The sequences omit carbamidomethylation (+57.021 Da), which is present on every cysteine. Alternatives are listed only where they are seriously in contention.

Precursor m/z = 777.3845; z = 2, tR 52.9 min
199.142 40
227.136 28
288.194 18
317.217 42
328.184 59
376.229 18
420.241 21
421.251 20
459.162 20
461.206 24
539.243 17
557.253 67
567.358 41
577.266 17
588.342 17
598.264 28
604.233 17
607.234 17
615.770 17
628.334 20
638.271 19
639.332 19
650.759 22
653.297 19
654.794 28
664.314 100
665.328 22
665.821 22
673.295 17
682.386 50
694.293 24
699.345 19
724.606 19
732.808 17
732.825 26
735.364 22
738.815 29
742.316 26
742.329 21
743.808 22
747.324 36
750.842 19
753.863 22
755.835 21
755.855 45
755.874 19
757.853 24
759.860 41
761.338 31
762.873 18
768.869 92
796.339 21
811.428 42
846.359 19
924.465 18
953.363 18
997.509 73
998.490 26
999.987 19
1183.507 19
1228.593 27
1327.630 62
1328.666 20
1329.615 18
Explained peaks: 317.217 (y3 +AVK), 567.358 (y5 +HL), 682.386 (y6 +D), 811.428 (y7 +E), 997.509 (y8 +W), 1327.630 (y11 +TND), 664.314 (y11^2+), 227.136 (b2 +[+26.0157]-SL), 328.184 (b3 +T), 557.253 (b5 +ND), 654.794 (b11^2+), 539.243 (b5-H2O), 199.142 (a2), 768.869 (precursor-NH3^2+), 421.251 (int(HLAV))
Suggested sequence: [+26.0157]-SLTNDWEDHLAVK
Reliability: 0.80
Competing matches: none of these [0.20]

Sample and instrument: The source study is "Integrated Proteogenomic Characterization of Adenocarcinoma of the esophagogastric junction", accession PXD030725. Source organism: Homo sapiens. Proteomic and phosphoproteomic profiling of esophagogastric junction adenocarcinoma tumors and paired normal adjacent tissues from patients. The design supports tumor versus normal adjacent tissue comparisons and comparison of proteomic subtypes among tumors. Experimental condition: material: esophagogastric junction tissue. The digest was prepared with trypsin. Instrument used: autoflex.